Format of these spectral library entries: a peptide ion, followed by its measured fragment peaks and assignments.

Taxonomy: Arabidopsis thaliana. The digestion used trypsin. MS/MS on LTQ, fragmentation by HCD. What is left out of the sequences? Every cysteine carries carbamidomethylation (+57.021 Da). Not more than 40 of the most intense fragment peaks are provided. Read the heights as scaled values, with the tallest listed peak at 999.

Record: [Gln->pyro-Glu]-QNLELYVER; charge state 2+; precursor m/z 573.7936
104.053 143
110.071 164
120.081 912
129.102 370
136.075 310 imm. Y
143.118 292
147.112 275
157.133 999
159.091 340
171.112 199
175.119 407 y1
185.128 935
187.144 205
215.139 154
221.128 285
229.154 221
249.123 186
254.149 182
263.139 136
272.158 195
284.196 140
286.177 206
298.212 321
307.142 351
311.171 154 a3
339.164 197 b3
403.228 164 y3
406.211 160
476.245 166
477.249 210
566.293 305 y4
651.345 234
677.364 301
679.375 264 y5
700.754 167
722.383 172
764.429 235
776.431 208
847.467 227
960.555 161
Conf.: 99%

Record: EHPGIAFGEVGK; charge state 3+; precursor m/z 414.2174
110.071 120 imm. H
120.081 999 imm. F
129.102 246 y1-H2O
130.086 96 y1-NH3
136.075 574
143.118 118
147.112 193 y1
157.133 160
169.133 201
175.119 253
183.149 595
185.128 138
191.117 103
197.128 137
204.134 228 y2
211.143 420
229.154 185
249.097 105 b2-H2O
251.102 229
263.138 96
267.108 195 b2
282.181 161
303.202 154 y3
356.721 219
396.202 133
464.248 203
489.266 295 y5
500.282 143
516.318 207
534.265 126 b5
549.313 163
605.300 102 b6
615.383 135
616.383 230
627.401 102
636.332 135 y6
644.371 176
664.369 99
712.442 97
715.408 148
Conf.: 99%

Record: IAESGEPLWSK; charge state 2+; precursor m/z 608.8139
102.055 77 imm. E
120.081 130
129.102 262 y1-H2O
130.086 88 y1-NH3
136.076 115
147.077 115
147.113 333 y1
157.133 392 a2
175.119 97
185.128 417 b2
185.164 69
187.071 62
191.118 59
201.087 63
207.113 323
213.159 58
217.081 57
225.098 71
226.119 77
229.117 64
234.109 64
234.145 118 y2
235.107 832
244.129 98
260.107 54
262.139 999
314.170 60 b3
328.187 164
348.191 119
372.165 79
375.223 575
420.223 135 y3
463.219 152
522.293 89
591.317 76
630.360 325 y5
816.427 81 y7
903.456 159 y8
1032.501 163 y9
1103.534 130 y10
Conf.: 99%